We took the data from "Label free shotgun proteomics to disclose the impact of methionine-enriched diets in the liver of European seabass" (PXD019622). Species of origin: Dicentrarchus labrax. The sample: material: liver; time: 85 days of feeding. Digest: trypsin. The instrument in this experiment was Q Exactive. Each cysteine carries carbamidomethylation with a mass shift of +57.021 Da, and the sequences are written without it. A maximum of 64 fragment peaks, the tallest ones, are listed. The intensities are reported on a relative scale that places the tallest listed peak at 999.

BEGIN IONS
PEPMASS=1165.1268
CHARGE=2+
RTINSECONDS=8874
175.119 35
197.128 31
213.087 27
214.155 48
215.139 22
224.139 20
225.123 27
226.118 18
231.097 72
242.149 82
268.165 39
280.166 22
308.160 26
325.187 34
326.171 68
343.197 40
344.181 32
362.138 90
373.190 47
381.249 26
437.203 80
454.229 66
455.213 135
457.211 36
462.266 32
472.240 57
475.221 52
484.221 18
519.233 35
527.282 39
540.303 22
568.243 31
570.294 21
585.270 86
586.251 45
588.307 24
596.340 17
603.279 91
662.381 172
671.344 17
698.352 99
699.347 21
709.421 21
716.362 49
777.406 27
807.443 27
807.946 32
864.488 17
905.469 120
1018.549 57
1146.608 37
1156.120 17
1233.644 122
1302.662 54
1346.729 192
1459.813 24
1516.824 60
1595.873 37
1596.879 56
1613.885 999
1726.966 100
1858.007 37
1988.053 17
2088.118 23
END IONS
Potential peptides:
- QLTEMLPGILSQLGADSLSSLR	0.99
Monoisotopic mass: 2328.2359 Da; Precursor mass error: +1.4 ppm; Explained intensity: 86%; Precursor neutral mass: 2328.239 Da; Order not fixed by the main ion series: Q1-L2, G14-A15, S17-L18, S19-L21
Labelled peaks:
175.119	y1
462.266	y4
662.381	y6
777.406	y7
905.469	y9
1018.549	y10
1146.608	y11
1233.644	y12
1346.729	y13
1459.813	y14
1516.824	y15
1613.885	y16
807.443	y16(2+)
1726.966	y17
1858.007	y18
242.149	b2
343.197	b3
472.240	b4
603.279	b5
716.362	b6
1595.873	y16-18
224.139	b2-18
225.123	b2-17
325.187	b3-18
326.171	b3-17
454.229	b4-18
455.213	b4-17
585.270	b5-18
586.251	b5-17
698.352	b6-18
214.155	a2
1156.120	prec-18(2+)
197.128	internal-LT-18
213.087	internal-TE-18
215.139	internal-LT
231.097	internal-TE
268.165	internal-LPG
344.181	internal-LTE
362.138	internal-TEM
381.249	internal-LPGI
475.221	internal-LTEM
596.340	internal-PGILSQ
807.946	y16(2+) iso1
1596.879	y16-18 iso1